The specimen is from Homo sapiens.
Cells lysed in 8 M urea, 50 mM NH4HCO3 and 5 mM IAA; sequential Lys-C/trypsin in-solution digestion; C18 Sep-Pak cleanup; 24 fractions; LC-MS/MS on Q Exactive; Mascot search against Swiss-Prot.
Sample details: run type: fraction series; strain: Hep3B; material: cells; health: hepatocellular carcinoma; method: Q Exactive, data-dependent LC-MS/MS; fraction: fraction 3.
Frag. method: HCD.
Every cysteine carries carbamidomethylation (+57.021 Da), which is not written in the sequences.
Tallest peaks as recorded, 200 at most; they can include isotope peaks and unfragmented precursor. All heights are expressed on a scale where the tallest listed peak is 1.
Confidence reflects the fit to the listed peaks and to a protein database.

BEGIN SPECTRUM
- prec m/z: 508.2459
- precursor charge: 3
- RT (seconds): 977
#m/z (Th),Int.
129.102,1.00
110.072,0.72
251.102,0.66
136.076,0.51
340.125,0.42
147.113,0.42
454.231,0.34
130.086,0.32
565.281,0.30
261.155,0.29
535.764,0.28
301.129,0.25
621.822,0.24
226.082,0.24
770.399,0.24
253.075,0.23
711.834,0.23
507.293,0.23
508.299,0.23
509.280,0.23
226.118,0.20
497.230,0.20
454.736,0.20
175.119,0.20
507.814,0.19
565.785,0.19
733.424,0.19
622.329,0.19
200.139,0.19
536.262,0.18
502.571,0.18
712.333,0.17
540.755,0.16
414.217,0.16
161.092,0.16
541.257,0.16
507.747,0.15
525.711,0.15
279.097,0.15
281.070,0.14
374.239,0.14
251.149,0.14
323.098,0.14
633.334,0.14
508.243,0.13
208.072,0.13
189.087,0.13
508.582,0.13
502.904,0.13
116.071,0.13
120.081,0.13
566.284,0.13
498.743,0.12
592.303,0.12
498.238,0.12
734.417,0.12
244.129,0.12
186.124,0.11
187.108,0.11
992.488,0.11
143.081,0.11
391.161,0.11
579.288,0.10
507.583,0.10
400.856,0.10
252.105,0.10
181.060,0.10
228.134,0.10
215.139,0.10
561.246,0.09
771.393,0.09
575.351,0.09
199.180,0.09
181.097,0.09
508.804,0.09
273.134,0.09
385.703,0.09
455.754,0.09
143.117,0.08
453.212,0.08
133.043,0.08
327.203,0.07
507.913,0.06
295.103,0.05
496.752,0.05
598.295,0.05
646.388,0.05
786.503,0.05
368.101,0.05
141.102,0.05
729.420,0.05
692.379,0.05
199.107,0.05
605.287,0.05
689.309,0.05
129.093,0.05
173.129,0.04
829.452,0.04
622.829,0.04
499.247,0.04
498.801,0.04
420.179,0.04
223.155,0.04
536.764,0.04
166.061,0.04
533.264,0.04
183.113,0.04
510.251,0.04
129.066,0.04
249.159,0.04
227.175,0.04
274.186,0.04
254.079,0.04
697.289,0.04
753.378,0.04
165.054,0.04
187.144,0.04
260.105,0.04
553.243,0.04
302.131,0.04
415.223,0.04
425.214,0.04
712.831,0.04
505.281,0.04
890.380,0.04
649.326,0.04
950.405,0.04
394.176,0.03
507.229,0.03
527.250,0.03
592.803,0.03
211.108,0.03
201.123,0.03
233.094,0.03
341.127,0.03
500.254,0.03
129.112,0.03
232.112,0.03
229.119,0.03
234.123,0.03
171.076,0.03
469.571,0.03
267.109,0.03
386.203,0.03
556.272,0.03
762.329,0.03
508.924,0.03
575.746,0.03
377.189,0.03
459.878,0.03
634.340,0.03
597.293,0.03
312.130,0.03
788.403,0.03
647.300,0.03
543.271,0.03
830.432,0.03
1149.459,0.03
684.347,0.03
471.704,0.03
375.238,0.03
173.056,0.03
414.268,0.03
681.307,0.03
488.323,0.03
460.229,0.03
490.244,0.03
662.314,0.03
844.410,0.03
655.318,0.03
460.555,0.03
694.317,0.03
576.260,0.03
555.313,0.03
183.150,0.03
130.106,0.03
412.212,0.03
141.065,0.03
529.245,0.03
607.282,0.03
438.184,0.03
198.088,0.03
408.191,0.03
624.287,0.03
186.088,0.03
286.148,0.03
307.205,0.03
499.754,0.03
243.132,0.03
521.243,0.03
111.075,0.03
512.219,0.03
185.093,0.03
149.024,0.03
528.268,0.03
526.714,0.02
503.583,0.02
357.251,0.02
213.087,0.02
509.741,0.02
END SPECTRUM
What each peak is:
110.07: imm. H
111.08: imm. H iso1
129.10: y1-H2O
130.09: y1-NH3
130.11: y1-H2O iso1
133.04: imm. C(cam)
136.08: imm. Y
147.11: y1
198.09: a2
208.07: b2-H2O
226.08: b2
244.13: y2-NH3
261.16: y2
312.13: a3
323.10: b3-NH3
327.20: int(VIN)
340.13: b3
341.13: b3 iso1
374.24: y3
377.19: y6-NH3 2+
385.70: y6 2+
386.20: y6 2+ iso1
425.21: a4
453.21: b4
454.23: y7 2+
454.74: y7 2+ iso1
502.57: precursor-NH3 3+
502.90: precursor-NH3 3+ iso1
508.24: precursor 3+
508.58: precursor 3+ iso1
510.25: int(HCVI)
525.71: b8 2+
527.25: y8-NH3 2+
535.76: y8 2+
536.26: y8 2+ iso1
536.76: y8 2+ iso2
592.30: y9 2+
592.80: y9 2+ iso1
633.33: y5
634.34: y5 iso1
649.33: y10 2+
753.38: y6-NH3
770.40: y6
890.38: b7
Rank 1: (pyro)-QNNLYHHCVINK
Match confidence: 0.99
PTMs: cyclisation to pyroglutamate on the N-terminus | Molecular formula: C66H99N21O19S | Calculated mass: 1521.7147 Da | Bonds covered: 10 of 11 | Source protein: Nuclear pore complex protein Nup160 (NUP160, Q12769) | Position in protein: 1302-1313 | Precursor neutral mass: 1521.716 Da